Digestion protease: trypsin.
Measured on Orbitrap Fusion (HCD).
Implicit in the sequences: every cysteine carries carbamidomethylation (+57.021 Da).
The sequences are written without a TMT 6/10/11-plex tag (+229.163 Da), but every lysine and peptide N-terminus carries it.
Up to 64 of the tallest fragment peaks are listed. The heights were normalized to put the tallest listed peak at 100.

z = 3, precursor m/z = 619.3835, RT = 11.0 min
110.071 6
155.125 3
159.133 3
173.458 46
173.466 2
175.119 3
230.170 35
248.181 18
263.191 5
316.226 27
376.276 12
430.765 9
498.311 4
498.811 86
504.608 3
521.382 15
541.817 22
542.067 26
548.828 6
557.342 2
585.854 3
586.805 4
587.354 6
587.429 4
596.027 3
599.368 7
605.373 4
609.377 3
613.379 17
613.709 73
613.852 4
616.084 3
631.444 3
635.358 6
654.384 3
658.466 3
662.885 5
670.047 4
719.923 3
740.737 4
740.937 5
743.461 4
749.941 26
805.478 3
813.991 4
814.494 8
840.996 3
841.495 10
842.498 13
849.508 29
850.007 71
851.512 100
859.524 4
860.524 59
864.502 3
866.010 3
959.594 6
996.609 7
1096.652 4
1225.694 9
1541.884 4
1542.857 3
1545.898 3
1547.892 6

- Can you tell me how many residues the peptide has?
  10 amino acid residues.

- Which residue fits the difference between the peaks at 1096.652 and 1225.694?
  The spacing comes out at 129.042. That corresponds to glutamate (E), residue mass 129.043.

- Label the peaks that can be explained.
  376.276 (y1 +K); 631.444 (y3 +VR); 316.226 (y3(2+)); 996.609 (y6 +VHE); 498.811 (y6(2+)); 635.358 (y9(2+) +ASD); 587.429 (b1 +K); 658.466 (b2 +A); 860.524 (b4 +SD); 430.765 (b4(2+)); 959.594 (b5 +V); 1096.652 (b6 +H); 548.828 (b6(2+)); 1225.694 (b7 +E); 662.885 (b8(2+) +V); 740.937 (b9(2+) +R); 743.461 (y4-NH3); 613.379 (parent-H2O(3+)); 613.709 (parent-NH3(3+)); 110.071 (Imm-H); 230.170 (cleaved tag)

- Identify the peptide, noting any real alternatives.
  KASDVHEVRK
Match probability: 99%